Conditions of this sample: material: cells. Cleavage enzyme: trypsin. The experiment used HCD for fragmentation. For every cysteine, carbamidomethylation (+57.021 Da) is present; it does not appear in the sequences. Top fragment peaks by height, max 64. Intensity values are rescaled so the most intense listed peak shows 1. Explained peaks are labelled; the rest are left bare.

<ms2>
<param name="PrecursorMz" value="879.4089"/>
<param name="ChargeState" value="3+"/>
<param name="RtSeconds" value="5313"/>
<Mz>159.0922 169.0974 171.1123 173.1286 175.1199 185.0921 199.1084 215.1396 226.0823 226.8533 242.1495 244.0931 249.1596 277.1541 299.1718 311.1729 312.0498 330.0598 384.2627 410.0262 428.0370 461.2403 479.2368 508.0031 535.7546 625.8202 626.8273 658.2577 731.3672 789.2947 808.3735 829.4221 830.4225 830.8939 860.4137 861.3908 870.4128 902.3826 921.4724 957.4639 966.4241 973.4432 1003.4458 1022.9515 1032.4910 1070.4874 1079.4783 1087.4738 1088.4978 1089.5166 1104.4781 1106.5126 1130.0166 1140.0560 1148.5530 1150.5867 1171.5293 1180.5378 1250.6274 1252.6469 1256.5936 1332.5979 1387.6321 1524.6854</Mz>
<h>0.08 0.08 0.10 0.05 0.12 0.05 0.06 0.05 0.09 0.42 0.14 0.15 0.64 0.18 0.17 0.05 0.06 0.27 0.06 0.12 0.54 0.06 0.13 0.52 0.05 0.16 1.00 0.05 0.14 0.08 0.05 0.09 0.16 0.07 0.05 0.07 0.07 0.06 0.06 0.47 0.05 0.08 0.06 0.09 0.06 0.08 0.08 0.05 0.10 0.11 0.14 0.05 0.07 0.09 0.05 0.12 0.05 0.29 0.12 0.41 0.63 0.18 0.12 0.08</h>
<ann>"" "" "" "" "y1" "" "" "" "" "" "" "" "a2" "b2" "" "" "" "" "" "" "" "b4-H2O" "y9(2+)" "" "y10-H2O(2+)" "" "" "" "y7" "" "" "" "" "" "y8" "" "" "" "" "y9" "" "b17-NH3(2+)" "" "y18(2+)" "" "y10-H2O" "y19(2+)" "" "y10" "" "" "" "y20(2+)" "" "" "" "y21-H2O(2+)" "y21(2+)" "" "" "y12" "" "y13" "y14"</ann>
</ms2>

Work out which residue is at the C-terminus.
Residue: arginine (R).

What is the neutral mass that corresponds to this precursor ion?
2635.205 Da, where the mass equals 3 times (m/z − 1.00728).

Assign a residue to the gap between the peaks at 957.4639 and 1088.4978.
Observed difference: 131.0339. Matching residue: methionine (M). Residue mass: 131.0405.

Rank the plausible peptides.
  YITTLNENYHMPAMPEGAEEGIR	99%

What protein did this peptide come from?
Pyruvate dehydrogenase E1 component (aceE, P0AFG9), residues 689 to 711.

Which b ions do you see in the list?
b2.